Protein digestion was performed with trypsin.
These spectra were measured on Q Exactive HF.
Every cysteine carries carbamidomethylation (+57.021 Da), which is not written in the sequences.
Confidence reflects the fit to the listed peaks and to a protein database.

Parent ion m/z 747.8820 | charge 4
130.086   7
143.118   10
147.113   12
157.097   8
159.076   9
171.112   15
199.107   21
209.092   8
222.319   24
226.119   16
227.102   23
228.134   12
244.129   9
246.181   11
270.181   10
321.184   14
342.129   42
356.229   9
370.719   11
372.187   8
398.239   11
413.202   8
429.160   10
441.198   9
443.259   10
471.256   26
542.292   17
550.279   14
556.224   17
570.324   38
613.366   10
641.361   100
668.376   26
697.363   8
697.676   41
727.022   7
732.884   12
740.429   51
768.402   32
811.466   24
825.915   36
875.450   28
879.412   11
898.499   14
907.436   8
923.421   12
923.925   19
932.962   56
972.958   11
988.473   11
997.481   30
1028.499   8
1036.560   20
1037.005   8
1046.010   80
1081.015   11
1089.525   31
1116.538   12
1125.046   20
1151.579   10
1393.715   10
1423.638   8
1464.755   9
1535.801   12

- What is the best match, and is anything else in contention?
  DKGAVVAVASPEDVDAANKDRPDFFQVK
Confidence: 0.99
Competing matches: none close

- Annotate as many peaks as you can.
  - 147.113: y_1
- 246.181: y_2
- 668.376: y_5
- 1036.560: y_8
- 1151.579: y_9
- 1393.715: y_11
- 697.363: y_11++
- 1464.755: y_12
- 732.884: y_12++
- 1535.801: y_13
- 768.402: y_13++
- 825.915: y_14++
- 875.450: y_15++
- 932.962: y_16++
- 997.481: y_17++
- 1046.010: y_18++
- 697.676: y_18+++
- 1089.525: y_19++
- 1125.046: y_20++
- 244.129: b_2
- 372.187: b_4
- 471.256: b_5
- 570.324: b_6
- 641.361: b_7
- 321.184: b_7++
- 740.429: b_8
- 370.719: b_8++
- 811.466: b_9
- 898.499: b_10
- 130.086: y_1-NH3
- 356.229: y_3-H2O
- 988.473: y_17-H2O++
- 1037.005: y_18-H2O++
- 1081.015: y_19-NH3++
- 1116.538: y_20-NH3++
- 226.119: b_2-H2O
- 227.102: b_2-NH3
- 443.259: a_5
- 613.366: a_7
- 143.118: internal AV-CO
- 159.076: internal AS
- 171.112: internal AV
- 228.134: internal QV
- 270.181: internal AVV
- 342.129: internal PED
- 429.160: internal SPED
- 441.198: internal PEDV
- 556.224: internal PEDVD

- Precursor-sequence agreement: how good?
  The mass error is 0.0 ppm, as the calculated m/z is 747.8820.

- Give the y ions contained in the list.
  y1, y2, y5, y8, y9, y11, y12, y13, y14, y15, y16, y17, y18, y19 and y20.